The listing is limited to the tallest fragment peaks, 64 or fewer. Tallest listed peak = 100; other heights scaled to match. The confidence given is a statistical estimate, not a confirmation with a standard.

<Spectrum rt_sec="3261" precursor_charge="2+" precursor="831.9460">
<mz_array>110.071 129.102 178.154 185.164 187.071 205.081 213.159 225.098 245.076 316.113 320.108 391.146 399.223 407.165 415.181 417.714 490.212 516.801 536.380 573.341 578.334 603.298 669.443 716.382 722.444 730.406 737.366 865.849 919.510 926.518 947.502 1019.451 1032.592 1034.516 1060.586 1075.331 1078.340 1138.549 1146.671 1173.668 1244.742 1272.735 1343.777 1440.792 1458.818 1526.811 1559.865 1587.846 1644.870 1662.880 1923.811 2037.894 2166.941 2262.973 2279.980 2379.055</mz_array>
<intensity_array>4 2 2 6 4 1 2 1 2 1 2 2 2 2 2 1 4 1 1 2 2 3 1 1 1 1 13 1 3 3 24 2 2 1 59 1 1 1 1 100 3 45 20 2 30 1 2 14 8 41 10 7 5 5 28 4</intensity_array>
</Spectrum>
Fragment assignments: y2 at 205.081, y3 at 320.108, y4 at 391.146, y5 at 490.212, y6 at 603.298, y7 at 716.382, y9 at 926.518, b2 at 225.098, b6 at 737.366, b7(2+) at 417.714, b8 at 947.502, b9 at 1060.586, b10 at 1173.668, b11 at 1272.735, b12 at 1343.777, b14 at 1587.846, y2-18 at 187.071, b10-18(2+) at 578.334, b13-18 at 1440.792, a8 at 919.510, a9 at 1032.592, a11 at 1244.742, parent at 1662.880, int. LV-28 at 185.164, int. LV at 213.159, int. DE at 245.076, int. ADE at 316.113, int. LVAD at 399.223, int. VADE at 415.181, int. PIILV at 536.380, imm. H at 110.071
Peptide: HSDRIQPIILVADEG (99%)
Modified residues: none | Chemical formula: C72H119N21O24 | Calculated mass: 1661.8737 Da | Backbone bonds with an ion: 10 of 14 | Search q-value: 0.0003

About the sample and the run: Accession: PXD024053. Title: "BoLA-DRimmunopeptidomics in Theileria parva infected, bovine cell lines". The material is from Bos taurus. Immunopeptidomics of Theileria parva-infected bovine lymphocyte cell lines with defined BoLA genotypes, to identify parasite peptides presented by BoLA-I and BoLA-DR as candidate T-cell antigens. These runs hold BoLA-DR (ILA-21) eluted peptides from individual cell lines, split into pooled odd and even HPLC fractions. Data were acquired on peptides that had not been treated with a protease.